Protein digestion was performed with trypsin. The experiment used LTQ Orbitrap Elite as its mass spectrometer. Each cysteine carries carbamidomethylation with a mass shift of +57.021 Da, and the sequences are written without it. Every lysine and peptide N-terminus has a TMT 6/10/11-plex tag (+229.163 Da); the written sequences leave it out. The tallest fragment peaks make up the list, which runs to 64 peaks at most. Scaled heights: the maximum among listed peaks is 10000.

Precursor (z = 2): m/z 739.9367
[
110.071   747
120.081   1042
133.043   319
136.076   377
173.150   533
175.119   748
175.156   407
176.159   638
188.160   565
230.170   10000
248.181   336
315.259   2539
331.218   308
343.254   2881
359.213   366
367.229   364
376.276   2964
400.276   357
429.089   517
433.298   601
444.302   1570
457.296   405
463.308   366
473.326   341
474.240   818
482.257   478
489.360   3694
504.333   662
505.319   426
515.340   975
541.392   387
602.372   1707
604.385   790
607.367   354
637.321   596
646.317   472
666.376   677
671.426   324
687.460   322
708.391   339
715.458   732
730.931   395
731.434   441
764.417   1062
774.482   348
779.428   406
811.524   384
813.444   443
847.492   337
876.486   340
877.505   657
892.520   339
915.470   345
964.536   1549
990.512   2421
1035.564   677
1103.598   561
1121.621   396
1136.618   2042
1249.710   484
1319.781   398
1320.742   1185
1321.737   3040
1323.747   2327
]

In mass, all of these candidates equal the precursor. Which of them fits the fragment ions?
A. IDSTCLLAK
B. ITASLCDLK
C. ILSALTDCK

Option B, ITASLCDLK.

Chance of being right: 0.99
Peak labels:
376.276  y1 +K
489.360  y2 +L
604.385  y3 +D
764.417  y4 +C
877.505  y5 +L
964.536  y6 +S
1035.564  y7 +A
1136.618  y8 +T
343.254  b1 +I
444.302  b2 +T
515.340  b3 +A
602.372  b4 +S
715.458  b5 +L
990.512  b7 +CD
1103.598  b8 +L
315.259  a1
687.460  a5
730.931  precursor-H2O 2+
133.043  C(cam) immonium
230.170  whole tag
731.434  precursor-H2O 2+ isotope